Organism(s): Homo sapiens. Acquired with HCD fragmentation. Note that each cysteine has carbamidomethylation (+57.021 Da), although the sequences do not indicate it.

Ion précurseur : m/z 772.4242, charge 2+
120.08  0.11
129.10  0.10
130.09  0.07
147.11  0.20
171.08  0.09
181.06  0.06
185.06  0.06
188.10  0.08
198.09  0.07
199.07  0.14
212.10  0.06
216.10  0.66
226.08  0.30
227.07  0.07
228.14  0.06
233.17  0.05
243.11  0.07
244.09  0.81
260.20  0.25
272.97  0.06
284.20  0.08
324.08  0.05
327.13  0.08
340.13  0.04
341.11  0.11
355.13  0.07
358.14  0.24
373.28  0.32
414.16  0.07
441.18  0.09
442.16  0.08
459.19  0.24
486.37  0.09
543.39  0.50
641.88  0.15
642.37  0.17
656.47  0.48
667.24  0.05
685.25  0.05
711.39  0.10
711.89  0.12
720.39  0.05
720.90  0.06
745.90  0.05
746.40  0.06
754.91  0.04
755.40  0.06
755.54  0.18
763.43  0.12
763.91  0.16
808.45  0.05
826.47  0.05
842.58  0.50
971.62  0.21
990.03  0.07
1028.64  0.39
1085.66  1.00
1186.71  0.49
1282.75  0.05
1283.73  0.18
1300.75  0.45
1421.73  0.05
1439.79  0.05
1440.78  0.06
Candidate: NENTGGESVLGLLLK (0.99)
PTMs: none | Elemental formula: C66H114N18O24 | Calculated monoisotopic mass: 1542.8253 Da | Error: +5.5 ppm | Explained intensity: 80% | Bonds covered: 13 of 14 | From protein: Dual specificity protein phosphatase 6 (DUSP6, Q16828) | Observed mass: 1542.834 Da
Peak annotations:
ion	m/z
y1	147.11
y2	260.20
y3	373.28
y4	486.37
y5	543.39
y6	656.47
y7	755.54
y8	842.58
y9	971.62
y10	1028.64
y11	1085.66
y12	1186.71
y13	1300.75
b2	244.09
b3	358.14
b4	459.19
y1-H2O	129.10
y1-NH3	130.09
y13-H2O	1282.75
y13-NH3	1283.73
y13-H2O^2+	641.88
y13-NH3^2+	642.37
b2-H2O	226.08
b2-NH3	227.07
b3-H2O	340.13
b3-NH3	341.11
b4-H2O	441.18
b4-NH3	442.16
b7-NH3	685.25
a2	216.10
precursor-NH3^2+	763.91
internal LGL	284.20